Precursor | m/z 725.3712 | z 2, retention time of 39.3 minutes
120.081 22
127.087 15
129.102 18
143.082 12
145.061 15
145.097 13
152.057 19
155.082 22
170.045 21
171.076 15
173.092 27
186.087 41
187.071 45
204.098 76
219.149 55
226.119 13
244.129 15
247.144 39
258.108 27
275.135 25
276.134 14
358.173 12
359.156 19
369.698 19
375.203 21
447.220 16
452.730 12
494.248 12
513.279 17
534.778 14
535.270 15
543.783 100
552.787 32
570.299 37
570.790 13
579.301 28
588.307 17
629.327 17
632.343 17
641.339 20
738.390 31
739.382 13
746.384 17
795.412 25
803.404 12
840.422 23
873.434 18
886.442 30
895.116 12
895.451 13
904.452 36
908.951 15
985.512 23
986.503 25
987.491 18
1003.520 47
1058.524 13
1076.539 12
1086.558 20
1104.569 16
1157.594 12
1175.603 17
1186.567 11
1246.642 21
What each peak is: y2 204.098; y3 275.135; y5 447.220; b2 247.144; b3 375.203; b5 632.343; b6 746.384; b7 803.404; b8 904.452; b8^2 452.730; b9 1003.520; b10 1104.569; b10^2 552.787; b11 1175.603; b11^2 588.307; b12 1246.642; y2-H2O 186.087; y2-NH3 187.071; y3-NH3 258.108; y7-H2O 629.327; y12-NH3 1186.567; b3-NH3 358.173; b8-H2O 886.442; b9-H2O 985.512; b9-NH3 986.503; b10-H2O 1086.558; b10-H2O^2 543.783; b11-H2O 1157.594; b11-H2O^2 579.301; a2 219.149; AA internal 143.082; TA-CO internal 145.097; TA-H2O internal 155.082; TA internal 173.092; TAA-H2O internal 226.119; TAA internal 244.129; FQ internal 276.134; imm. F 120.081
Peptide matches:
1) VFQKENGTVTAANA: near certain, 99%
Mods: none
Elemental formula: C62H100N18O22
Monoisotopic mass: 1448.7260 Da
Source protein: Acetyl-CoA acetyltransferase, mitochondrial (ACAT1, P24752)
Species: Homo sapiens
Precursor neutral mass: 1448.728 Da
Residues the ladder does not order: V1-F2, K4-E5, N13-A14

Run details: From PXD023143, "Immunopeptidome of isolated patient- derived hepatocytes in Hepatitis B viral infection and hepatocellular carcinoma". The sample derives from Homo sapiens. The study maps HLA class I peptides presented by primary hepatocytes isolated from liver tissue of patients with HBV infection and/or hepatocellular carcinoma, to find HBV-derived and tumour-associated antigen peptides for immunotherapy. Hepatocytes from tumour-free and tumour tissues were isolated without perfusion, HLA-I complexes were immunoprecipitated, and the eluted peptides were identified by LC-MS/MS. The sample: extract: HLA-I bound peptides (immunoprecipitation). Take into account that no protease digestion was applied to these peptides. Fragmentation by HCD; spectra measured on Orbitrap Fusion Lumos.